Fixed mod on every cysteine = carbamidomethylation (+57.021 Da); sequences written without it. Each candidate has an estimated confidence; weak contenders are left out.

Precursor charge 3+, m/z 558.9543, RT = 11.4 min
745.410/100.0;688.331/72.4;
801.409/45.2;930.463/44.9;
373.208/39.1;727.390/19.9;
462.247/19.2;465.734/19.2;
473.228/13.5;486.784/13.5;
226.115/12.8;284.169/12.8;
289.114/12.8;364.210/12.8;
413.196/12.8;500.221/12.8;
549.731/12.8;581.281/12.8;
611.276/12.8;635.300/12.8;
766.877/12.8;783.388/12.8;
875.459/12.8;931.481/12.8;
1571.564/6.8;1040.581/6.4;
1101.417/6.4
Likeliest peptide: AADKSGSALEPSVESVK [90%]
Mods: none | Chemical formula: C70H119N19O28 | Calculated monoisotopic mass: 1673.8472 Da | Precursor mass error: -3.7 ppm | Explained intensity: 69% | Cleavages seen: 5 of 16 | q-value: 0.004 | Residues the ladder does not order: A1-S5, G6-A8, P11-V13, E14-K17
Ion assignments: 364.210 y7-H2O++, 373.208 y7++, 462.247 y4, 465.734 b10++, 473.228 b5, 688.331 b8, 727.390 y7-H2O, 745.410 y7, 783.388 b9-H2O, 801.409 b9, 930.463 b10, 1040.581 y10-H2O

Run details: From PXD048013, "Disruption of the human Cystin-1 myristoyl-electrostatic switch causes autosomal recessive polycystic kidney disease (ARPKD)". Organism of origin: Mus musculus. Tandem affinity purification of SF-TAP-tagged baits (Strep-Tactin then anti-FLAG), SDS-PAGE, in-gel trypsin digestion, nano C18 LC (90 min gradient) on TripleTOF 5600, top-20 data-dependent MS/MS. Experimental condition: material: tandem affinity purification eluate from stable cell line lysate. The protease used was trypsin. Instrument used: TripleTOF 5600.